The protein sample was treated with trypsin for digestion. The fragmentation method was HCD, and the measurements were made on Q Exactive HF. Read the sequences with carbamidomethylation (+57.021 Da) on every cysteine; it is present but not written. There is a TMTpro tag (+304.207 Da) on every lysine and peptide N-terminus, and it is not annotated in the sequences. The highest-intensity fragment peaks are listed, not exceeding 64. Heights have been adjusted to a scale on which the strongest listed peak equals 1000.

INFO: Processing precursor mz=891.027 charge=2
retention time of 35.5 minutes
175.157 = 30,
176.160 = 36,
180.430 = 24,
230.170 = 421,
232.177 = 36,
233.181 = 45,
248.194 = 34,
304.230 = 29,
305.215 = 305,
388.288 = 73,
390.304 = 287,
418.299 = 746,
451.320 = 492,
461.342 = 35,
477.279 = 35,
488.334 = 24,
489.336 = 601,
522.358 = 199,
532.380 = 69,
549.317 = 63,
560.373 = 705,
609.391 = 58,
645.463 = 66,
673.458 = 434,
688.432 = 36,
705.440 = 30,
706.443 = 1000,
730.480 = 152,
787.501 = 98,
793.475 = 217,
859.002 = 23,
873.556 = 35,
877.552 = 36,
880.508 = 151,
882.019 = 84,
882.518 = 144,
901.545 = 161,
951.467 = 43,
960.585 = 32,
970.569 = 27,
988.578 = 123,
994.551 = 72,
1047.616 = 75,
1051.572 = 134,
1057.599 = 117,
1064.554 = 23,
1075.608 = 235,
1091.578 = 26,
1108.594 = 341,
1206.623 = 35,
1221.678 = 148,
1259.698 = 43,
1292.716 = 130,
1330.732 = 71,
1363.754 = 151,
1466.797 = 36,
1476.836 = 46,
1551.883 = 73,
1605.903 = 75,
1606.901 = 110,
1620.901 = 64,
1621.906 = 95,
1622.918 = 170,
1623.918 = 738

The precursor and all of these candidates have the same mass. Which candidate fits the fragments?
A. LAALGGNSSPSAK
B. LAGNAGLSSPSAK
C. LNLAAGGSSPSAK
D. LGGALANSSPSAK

A
The counts of b and y ions that match are 23 for A, 15 for B, 15 for C and 15 for D.

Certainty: 0.99
Marked peaks:
m/z 305.215: tag ion
m/z 390.304: a1
m/z 418.299: b1
m/z 451.320: y1
m/z 461.342: a2
m/z 489.336: b2
m/z 522.358: y2
m/z 532.380: a3
m/z 560.373: b3
m/z 609.391: y3
m/z 645.463: a4
m/z 673.458: b4
m/z 688.432: y4-18
m/z 706.443: y4
m/z 730.480: b5
m/z 787.501: b6
m/z 793.475: y5
m/z 880.508: y6
m/z 882.019: prec-18^2
m/z 882.518: prec-17^2
m/z 901.545: b7
m/z 960.585: a8
m/z 970.569: b8-18
m/z 988.578: b8
m/z 994.551: y7
m/z 1047.616: a9
m/z 1051.572: y8
m/z 1057.599: b9-18
m/z 1075.608: b9
m/z 1108.594: y9
m/z 1221.678: y10
m/z 1259.698: b11
m/z 1292.716: y11
m/z 1330.732: b12
m/z 1363.754: y12